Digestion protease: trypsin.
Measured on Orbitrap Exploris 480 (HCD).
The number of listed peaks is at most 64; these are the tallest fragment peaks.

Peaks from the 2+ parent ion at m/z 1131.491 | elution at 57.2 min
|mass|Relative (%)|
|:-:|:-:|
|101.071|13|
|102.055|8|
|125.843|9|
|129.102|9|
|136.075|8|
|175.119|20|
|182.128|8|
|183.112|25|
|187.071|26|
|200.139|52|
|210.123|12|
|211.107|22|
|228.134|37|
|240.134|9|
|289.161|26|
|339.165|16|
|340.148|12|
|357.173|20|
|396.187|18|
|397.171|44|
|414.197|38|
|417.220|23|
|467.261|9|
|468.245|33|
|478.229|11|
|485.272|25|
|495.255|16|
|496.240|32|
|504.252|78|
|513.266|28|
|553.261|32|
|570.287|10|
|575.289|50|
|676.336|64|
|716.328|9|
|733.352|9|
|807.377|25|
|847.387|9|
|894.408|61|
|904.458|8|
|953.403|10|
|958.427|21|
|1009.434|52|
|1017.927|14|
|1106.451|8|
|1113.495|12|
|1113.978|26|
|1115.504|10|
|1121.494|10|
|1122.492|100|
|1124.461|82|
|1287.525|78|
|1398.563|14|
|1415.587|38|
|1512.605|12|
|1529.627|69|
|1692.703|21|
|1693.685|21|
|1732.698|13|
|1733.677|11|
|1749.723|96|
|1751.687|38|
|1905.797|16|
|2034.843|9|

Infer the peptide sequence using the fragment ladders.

For the precursor at m/z 1131.491 in charge state 2+, the neutral mass is 2260.967 Da.

Stepping through the y ions from the C-terminus, beginning from water plus a proton (19.018):
y1 175.119: +156.101 = R
y2 289.161: +114.042 = N
y3 417.220: +128.059 = Q
y4 504.252: +87.032 = S
y5 575.289: +71.037 = A
y6 676.336: +101.047 = T
y7 807.377: +131.041 = M
y8 894.408: +87.031 = S
y9 1009.434: +115.026 = D
y10 1124.461: +115.027 = D
y11 1287.525: +163.064 = Y
y12 1415.587: +128.062 = Q
y13 1529.627: +114.040 = N
y14 1692.703: +163.076 = Y
y15 1749.723: +57.020 = G
y17 1905.797: +156.074 = possibly G + V
y18 2034.843: +129.046 = E
From the final y ion to the full peptide (MH+): 227.13 = possibly A + R, or L/I + N, or Q + V

b series read N-terminus first; origin at a proton (1.007):
b2 228.134: +227.127 = possibly A + R, or L/I + N, or Q + V
b3 357.173: +129.039 = E
b4 414.197: +57.024 = G
b5 513.266: +99.069 = V
b6 570.287: +57.021 = G
b7 733.352: +163.065 = Y
b8 847.387: +114.035 = N

Reading, N- to C-terminus: [gap 227.127]EGVGYNQYDDSMTASQNR (unresolved stretches are given as masses).

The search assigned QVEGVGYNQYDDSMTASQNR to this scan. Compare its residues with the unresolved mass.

227.127 Da is QV, whose residues add up to 227.127.
Peptide mass: 2260.965 Da (calculated).

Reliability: 99%
Identified fragments: {"101.071": "a1", "102.055": "immonium E", "136.075": "immonium Y", "175.119": "y1", "187.071": "internal-EG", "200.139": "a2", "210.123": "b2-18", "211.107": "b2-17", "228.134": "b2", "289.161": "y2", "339.165": "b3-18", "340.148": "b3-17", "357.173": "b3", "396.187": "b4-18", "397.171": "b4-17", "414.197": "b4", "417.220": "y3", "485.272": "a5", "495.255": "b5-18", "496.240": "b5-17", "504.252": "y4", "513.266": "b5", "553.261": "b6-17", "570.287": "b6", "575.289": "y5", "676.336": "y6", "716.328": "b7-17", "733.352": "b7", "807.377": "y7", "847.387": "b8", "894.408": "y8", "953.403": "y17^2", "958.427": "b9-17", "1009.434": "y9", "1017.927": "y18^2", "1106.451": "y10-18", "1121.494": "b10-17", "1122.492": "precursor-18^2", "1124.461": "y10", "1287.525": "y11", "1398.563": "y12-17", "1415.587": "y12", "1512.605": "y13-17", "1529.627": "y13", "1692.703": "y14", "1732.698": "y15-17", "1749.723": "y15", "1905.797": "y17", "2034.843": "y18"}